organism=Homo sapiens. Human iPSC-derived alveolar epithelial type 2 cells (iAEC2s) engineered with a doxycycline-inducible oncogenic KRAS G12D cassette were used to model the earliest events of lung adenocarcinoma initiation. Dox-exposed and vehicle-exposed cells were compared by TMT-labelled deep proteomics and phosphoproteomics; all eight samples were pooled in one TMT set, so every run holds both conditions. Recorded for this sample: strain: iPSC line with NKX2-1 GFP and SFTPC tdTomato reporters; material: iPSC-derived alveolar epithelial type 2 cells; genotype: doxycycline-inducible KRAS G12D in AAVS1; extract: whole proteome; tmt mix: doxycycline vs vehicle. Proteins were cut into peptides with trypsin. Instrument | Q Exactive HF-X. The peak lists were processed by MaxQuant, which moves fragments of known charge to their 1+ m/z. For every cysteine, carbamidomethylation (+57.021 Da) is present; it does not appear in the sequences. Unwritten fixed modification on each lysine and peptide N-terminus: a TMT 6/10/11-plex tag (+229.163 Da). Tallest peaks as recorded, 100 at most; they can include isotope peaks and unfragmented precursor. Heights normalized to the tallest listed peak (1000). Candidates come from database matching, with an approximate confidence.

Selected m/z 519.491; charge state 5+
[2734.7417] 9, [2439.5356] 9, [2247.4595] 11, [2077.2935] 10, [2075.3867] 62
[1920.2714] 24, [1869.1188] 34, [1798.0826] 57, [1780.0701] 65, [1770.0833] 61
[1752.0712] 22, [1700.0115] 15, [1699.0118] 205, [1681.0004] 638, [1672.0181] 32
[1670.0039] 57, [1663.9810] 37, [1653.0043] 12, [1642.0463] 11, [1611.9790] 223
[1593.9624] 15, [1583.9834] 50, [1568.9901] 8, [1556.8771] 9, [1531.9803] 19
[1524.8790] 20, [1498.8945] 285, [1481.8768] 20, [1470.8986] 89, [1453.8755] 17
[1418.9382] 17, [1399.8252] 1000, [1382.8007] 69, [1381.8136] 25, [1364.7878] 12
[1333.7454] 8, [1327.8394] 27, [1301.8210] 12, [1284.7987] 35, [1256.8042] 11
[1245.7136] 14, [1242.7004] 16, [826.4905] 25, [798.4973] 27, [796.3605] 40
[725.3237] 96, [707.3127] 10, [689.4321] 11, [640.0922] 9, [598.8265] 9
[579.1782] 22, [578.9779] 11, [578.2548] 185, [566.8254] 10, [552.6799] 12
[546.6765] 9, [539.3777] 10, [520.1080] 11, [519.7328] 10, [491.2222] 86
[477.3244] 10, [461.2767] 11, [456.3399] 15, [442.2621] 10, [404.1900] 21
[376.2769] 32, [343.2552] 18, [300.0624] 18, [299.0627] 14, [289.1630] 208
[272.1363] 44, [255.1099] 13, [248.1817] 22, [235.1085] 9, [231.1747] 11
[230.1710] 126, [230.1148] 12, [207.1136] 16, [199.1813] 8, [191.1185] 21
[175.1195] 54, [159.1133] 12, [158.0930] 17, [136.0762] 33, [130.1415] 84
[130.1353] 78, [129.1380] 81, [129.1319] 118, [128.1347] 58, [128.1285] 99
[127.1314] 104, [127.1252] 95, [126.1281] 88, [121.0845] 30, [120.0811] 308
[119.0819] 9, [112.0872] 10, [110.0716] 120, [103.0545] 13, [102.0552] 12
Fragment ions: 110.0716 is imm H | 112.0872 is imm R-NH3 | 120.0811 is imm F | 121.0845 is imm F iso1 | 126.1281 is reporter ion | 127.1252 is reporter ion | 127.1314 is reporter ion | 128.1285 is reporter ion | 128.1347 is reporter ion | 129.1319 is reporter ion | 129.1380 is reporter ion | 130.1353 is reporter ion | 130.1415 is reporter ion | 158.0930 is y1-NH3 | 175.1195 is y1 | 207.1136 is internal FS-CO | 230.1710 is intact tag | 231.1747 is intact tag iso1 | 235.1085 is internal FS | 272.1363 is y2-NH3 | 289.1630 is y2 | 404.1900 is y3 | 491.2222 is y4 | 578.2548 is y5 | 689.4321 is b4 | 707.3127 is y6-H2O | 725.3237 is y6 | 796.3605 is y7 | 798.4973 is a5 | 826.4905 is b5 | 1256.8042 is a7 | 1284.7987 is b7 | 1381.8136 is b8-H2O | 1382.8007 is b8-NH3 | 1399.8252 is b8 | 1470.8986 is a9 | 1481.8768 is b9-NH3 | 1498.8945 is b9 | 1583.9834 is a10 | 1593.9624 is b10-H2O | 1611.9790 is b10 | 1681.0004 is b11-H2O | 1699.0118 is b11 | 1700.0115 is b11 iso1 | 1770.0833 is a12 | 1780.0701 is b12-H2O | 1798.0826 is b12 | 1869.1188 is b13
What it could be:
  RFVGHTKDVLSVAFSSDNR (99%)
Mods: only the fixed ones
Elemental formula: C109[13C]8H187N31[15N]2O33
Cleavages seen: 14 of 18
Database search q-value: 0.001
Protein match: Small ribosomal subunit protein RACK1 (RACK1, P63244)
Protein positions: 100-118
Taxon: Homo sapiens
Precursor neutral mass: 2592.419 Da